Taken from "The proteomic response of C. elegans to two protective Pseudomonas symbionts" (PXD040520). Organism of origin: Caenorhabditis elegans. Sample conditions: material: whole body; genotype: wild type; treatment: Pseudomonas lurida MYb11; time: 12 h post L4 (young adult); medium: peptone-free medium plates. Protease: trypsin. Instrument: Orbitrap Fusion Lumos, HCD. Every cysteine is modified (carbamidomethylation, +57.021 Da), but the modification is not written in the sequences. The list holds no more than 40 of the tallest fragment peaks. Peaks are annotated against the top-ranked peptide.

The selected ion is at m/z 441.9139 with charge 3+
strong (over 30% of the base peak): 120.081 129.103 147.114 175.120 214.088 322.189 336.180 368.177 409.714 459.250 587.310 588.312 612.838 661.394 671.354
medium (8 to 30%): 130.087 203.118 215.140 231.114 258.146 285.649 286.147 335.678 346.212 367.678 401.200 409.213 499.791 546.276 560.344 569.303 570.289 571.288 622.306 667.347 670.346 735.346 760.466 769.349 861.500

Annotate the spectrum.
y(1) +K 147.114, y(3) +AQ 346.212, y(5) +TL 560.344, y(6) +T 661.394, y(7) +V 760.466, y(8) +T 861.500, y(9)(2+) +H 499.791, y(11)(2+) +PE 612.838, y(1)-H2O 129.103, y(1)-NH3 130.087, y(2)-NH3 258.146, y(6)-H2O(2+) 322.189, b(5)-H2O 546.276

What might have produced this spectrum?
1. VPEHTVTTLAQK [99%]

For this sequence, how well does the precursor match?
theoretical_mz=441.9137; error=+0.3 ppm.

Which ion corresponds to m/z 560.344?
Identity of m/z 560.344: y(5) - the last 5 residues (TLAQK), charge 1+.

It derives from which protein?
Protein phosphatase ppm-1.A (ppm-1.A, Q19775), residues 447 to 458.

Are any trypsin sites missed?
It has none.